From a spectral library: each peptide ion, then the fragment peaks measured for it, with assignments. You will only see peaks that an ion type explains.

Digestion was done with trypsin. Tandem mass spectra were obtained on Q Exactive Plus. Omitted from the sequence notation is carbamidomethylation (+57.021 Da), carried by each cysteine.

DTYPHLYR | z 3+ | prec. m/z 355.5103
[
Mz:74.061 | rel_int:66 | ion:immonium T
Mz:86.097 | rel_int:100 | ion:immonium L/I
Mz:88.040 | rel_int:10 | ion:a1
Mz:110.071 | rel_int:26 | ion:immonium H
Mz:136.075 | rel_int:17 | ion:immonium Y
Mz:175.119 | rel_int:9 | ion:y1
Mz:189.087 | rel_int:9 | ion:a2
Mz:294.666 | rel_int:9 | ion:y4^2+
Mz:338.182 | rel_int:6 | ion:y2
Mz:343.192 | rel_int:18 | ion:y5^2+
Mz:451.266 | rel_int:15 | ion:y3
Mz:588.325 | rel_int:12 | ion:y4
Mz:685.377 | rel_int:10 | ion:y5
]
How sure: 0.95

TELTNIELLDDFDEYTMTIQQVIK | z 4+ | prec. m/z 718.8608
[
Mz:203.103 | rel_int:20 | ion:a2
Mz:215.138 | rel_int:21 | ion:int. LT
Mz:231.097 | rel_int:49 | ion:b2
Mz:235.107 | rel_int:17 | ion:int. DF-CO
Mz:260.197 | rel_int:25 | ion:y2
Mz:263.103 | rel_int:20 | ion:int. DF
Mz:344.144 | rel_int:21 | ion:int. LDD
Mz:344.181 | rel_int:20 | ion:b3
Mz:378.129 | rel_int:18 | ion:int. DDF
Mz:427.221 | rel_int:17 | ion:b4-H2O
Mz:487.321 | rel_int:31 | ion:y4
Mz:541.258 | rel_int:22 | ion:b5-H2O
Mz:559.270 | rel_int:17 | ion:b5
Mz:615.381 | rel_int:84 | ion:y5
Mz:644.356 | rel_int:18 | ion:a6
Mz:655.335 | rel_int:29 | ion:b6-NH3
Mz:672.354 | rel_int:72 | ion:b6
Mz:728.465 | rel_int:29 | ion:y6
Mz:801.397 | rel_int:30 | ion:b7
Mz:829.512 | rel_int:100 | ion:y7
Mz:960.553 | rel_int:65 | ion:y8
Mz:1061.598 | rel_int:81 | ion:y9
Mz:1224.672 | rel_int:25 | ion:y10
]
How sure: 0.99

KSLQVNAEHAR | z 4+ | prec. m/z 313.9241
[
Mz:87.056 | rel_int:29 | ion:immonium N
Mz:101.071 | rel_int:16 | ion:immonium Q
Mz:102.055 | rel_int:15 | ion:immonium E
Mz:110.072 | rel_int:81 | ion:immonium H
Mz:158.093 | rel_int:31 | ion:y1-NH3
Mz:175.119 | rel_int:71 | ion:y1
Mz:192.110 | rel_int:11 | ion:y3^2+
Mz:198.123 | rel_int:35 | ion:b2-H2O
Mz:216.134 | rel_int:12 | ion:b2
Mz:246.157 | rel_int:51 | ion:y2
Mz:311.208 | rel_int:12 | ion:b3-H2O
Mz:329.218 | rel_int:41 | ion:b3
Mz:383.214 | rel_int:100 | ion:y3
Mz:440.251 | rel_int:17 | ion:b4-NH3
Mz:512.258 | rel_int:72 | ion:y4
Mz:583.293 | rel_int:50 | ion:y5
Mz:697.334 | rel_int:31 | ion:y6
]
How sure: 0.99